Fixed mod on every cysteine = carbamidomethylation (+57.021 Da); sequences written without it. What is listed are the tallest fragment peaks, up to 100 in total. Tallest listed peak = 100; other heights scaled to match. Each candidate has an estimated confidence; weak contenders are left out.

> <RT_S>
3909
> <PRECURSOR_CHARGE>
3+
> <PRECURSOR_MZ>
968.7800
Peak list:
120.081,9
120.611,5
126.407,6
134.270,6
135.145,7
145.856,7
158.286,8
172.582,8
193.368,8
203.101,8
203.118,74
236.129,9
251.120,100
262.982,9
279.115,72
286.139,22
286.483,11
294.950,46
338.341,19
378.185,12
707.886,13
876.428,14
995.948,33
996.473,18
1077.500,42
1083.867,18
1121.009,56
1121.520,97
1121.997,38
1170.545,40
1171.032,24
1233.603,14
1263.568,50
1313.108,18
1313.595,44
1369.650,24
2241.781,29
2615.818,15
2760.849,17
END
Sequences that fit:
1. FMVGEVSYGSWYQHVQEWWELSR picked at isotope +1 [probable]
Mods: none
Elemental formula: C136H183N33O37S
Calculated mass: 2902.3173 Da
Matched intensity: 56%
Order not shown by the fragments: F1-M2, G4-E5, G9-Q13, H14-E17, W18-R23
Annotated peaks: 120.081 imm(F) | 251.120 a2 | 279.115 b2 | 286.139 internal VGE | 378.185 b3 | 876.428 y6 | 995.948 y15++ | 1077.500 y16++ | 1121.009 y17++ | 1121.520 y17++ isotope | 1170.545 y18++ | 1263.568 y20++ | 1313.108 y21++ | 1369.650 y10

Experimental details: The biological material was derived from Homo sapiens. Proteolytic enzyme: trypsin. Peptides were fragmented with HCD.